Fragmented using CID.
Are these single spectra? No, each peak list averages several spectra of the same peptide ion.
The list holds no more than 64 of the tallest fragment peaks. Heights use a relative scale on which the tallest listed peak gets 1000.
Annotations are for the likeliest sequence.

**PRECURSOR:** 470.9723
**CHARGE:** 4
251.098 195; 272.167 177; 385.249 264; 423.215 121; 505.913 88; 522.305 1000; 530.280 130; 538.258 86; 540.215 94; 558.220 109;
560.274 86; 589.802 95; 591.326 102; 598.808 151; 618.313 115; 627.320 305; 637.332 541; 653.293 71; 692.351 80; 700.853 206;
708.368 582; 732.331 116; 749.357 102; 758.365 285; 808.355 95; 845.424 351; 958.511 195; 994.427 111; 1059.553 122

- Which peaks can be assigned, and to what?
  272.17 y2; 385.25 y3; 522.31 y4; 637.33 y5; 708.37 y6; 845.42 y7; 423.22 y7(2+); 958.51 y8; 1059.55 y9; 530.28 y9(2+); 598.81 y10(2+); 627.32 y11(2+); 700.85 y12(2+); 758.37 y13(2+); 505.91 y13(3+); 589.80 y10-H2O(2+); 618.31 y11-H2O(2+); 749.36 y13-H2O(2+)

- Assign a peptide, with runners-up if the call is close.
  SDYDFGHTLHAN[+0.9840]HLPR, probability 99%

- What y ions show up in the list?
  y2, y3, y4, y5, y6, y7, y8, y9, y10, y11, y12 and y13.

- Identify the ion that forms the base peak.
  m/z 522.305 = y4; the last 4 residues (HLPR), charge 1+.

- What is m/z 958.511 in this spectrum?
  The m/z 958.511 peak is y8, meaning the last 8 residues (LHANHLPR), charge 1+.